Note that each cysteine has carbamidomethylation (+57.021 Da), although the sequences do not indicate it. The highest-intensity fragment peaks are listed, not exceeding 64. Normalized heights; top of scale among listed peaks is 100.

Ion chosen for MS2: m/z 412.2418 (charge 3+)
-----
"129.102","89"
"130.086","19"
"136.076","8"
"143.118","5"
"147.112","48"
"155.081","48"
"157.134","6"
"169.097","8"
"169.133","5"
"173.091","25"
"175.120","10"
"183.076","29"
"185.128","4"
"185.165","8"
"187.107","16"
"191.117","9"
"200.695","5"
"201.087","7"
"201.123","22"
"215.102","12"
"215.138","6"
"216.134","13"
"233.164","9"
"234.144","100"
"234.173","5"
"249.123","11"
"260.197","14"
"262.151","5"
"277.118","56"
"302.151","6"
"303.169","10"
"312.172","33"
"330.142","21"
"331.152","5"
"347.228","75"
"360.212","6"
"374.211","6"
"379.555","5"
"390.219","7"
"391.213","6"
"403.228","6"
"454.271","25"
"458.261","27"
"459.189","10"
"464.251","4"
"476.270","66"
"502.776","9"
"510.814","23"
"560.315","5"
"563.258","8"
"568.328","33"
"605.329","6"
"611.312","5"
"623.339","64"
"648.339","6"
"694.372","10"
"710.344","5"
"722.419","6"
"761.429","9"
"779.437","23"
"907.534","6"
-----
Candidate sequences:
#1 VDLKGPHVELK (prob. 99%)
Chemical formula: C56H95N15O16 | Theoretical neutral mass: 1233.7081 Da | Mass error: -3.7 ppm | Share of listed intensity explained: 30% | Cleavages seen: 8 of 10 | Observed mass: 1233.704 Da
Peak assignments: [(147.112, "y1 +K"), (260.197, "y2 +L"), (722.419, "y6"), (779.437, "y7 +G"), (390.219, "y7^2"), (907.534, "y8 +K"), (454.271, "y8^2"), (510.814, "y9^2 +L"), (568.328, "y10^2 +D"), (215.102, "b2 +VD"), (374.211, "b7^2"), (129.102, "y1-H2O"), (130.086, "y1-NH3"), (761.429, "y7-H2O"), (187.107, "a2")]
Another precursor seems to contribute: EAFEISK, charge 2, m/z 412.21; its peaks: b2 201.087, y2 234.144, y3 347.228, y4 476.270, y5 623.339, y6 694.372

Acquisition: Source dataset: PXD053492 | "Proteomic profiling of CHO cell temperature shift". The sample is from Cricetulus griseus. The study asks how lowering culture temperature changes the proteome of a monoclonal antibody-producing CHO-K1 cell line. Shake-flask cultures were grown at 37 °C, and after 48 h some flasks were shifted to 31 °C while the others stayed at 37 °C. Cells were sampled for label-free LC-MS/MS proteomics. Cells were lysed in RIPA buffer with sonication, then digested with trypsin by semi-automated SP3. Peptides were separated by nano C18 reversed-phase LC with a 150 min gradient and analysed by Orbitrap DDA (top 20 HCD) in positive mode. Sample details: strain: CHO-K1 (monoclonal antibody producing); material: cells; medium: SFM-II; treatment: temperature shift to 31 °C. Digestion: trypsin. Run on Orbitrap Eclipse, fragmented with HCD.